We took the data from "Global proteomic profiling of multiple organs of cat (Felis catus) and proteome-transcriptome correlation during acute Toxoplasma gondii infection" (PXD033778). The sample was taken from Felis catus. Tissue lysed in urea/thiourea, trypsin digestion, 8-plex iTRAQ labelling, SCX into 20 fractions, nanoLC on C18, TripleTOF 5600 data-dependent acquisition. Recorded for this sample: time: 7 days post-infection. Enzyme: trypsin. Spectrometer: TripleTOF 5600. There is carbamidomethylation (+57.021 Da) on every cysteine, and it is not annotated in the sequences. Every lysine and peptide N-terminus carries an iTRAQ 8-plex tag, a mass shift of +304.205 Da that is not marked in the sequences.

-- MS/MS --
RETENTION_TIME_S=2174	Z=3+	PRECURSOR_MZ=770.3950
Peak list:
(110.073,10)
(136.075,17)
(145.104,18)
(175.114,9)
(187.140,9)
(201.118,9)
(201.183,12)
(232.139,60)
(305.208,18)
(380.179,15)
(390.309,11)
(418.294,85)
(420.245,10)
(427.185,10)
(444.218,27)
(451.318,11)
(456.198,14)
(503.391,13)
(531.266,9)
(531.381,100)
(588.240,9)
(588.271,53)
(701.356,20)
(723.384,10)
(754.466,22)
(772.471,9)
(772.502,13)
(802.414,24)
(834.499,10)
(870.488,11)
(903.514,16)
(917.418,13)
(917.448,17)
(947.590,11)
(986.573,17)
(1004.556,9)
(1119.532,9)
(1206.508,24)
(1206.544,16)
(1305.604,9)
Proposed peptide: ILPGSMTVSSDDTLGSPDGR (0.99)
Mods: only the fixed ones
Molecular formula: C89[13C]7H161N26[15N]O36S
Matched intensity: 65%
Cleavages seen: 12 of 19
Source protein: Lariat debranching enzyme C-terminal domain-containing protein (DBR1, A0ABI7Y9H4)
Species: Felis catus
Neutral mass: 2308.163 Da
Fragment assignments: y2 (232.139) | a1 (390.309) | b1 (418.294) | y4 (444.218) | a2 (503.391) | b2 (531.381) | y6 (588.271) | y7 (701.356) | b5-H2O (754.466) | b5 (772.502) | y8 (802.414) | b6 (903.514) | y9 (917.418) | b7-H2O (986.573) | b7 (1004.556) | y12 (1206.508) | y13 (1305.604)